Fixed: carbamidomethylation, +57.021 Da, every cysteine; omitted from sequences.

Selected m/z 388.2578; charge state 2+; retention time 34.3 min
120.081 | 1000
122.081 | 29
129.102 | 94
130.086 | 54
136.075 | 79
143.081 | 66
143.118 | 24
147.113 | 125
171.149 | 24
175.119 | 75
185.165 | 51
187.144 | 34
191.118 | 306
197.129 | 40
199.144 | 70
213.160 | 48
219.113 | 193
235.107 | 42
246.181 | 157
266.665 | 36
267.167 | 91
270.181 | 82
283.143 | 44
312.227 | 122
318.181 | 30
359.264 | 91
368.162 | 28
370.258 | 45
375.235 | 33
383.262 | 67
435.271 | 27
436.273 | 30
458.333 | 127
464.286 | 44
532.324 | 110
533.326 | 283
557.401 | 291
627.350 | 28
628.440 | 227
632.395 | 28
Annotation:
ion	m/z
y1	147.113
y2	246.181
y3	359.264
y4	458.333
y5	557.401
y6	628.440
b2	219.113
b3	318.181
y1-H2O	129.102
y1-NH3	130.086
a2	191.118
VV-CO internal	171.149
VI-CO internal	185.165
VV internal	199.144
VI internal	213.160
AVV internal	270.181
VVI internal	312.227
AVVI internal	383.262
imm. F	120.081
Candidate sequences:
1) FAVVIVK (0.99)
Calculated mass: 774.5004 Da | Mass error: +0.9 ppm | Matched intensity: 72% | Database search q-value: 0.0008 | Source protein: Piwi-like protein 1 (Piwil1, A0A2B4SRI4) | Position in protein: 791-797 | Measured neutral mass: 774.501 Da | Residues whose order the peaks leave open: none

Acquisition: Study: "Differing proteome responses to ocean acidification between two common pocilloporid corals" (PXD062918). The biological source of the sample is Stylophora pistillata. Sample conditions: material: whole body tissue; treatment: seawater pCO2 ~940 ppm; time: 62 days; medium: seawater at 28 C; method: Q Exactive HF, label-free. Digest: trypsin. The fragments were produced by HCD.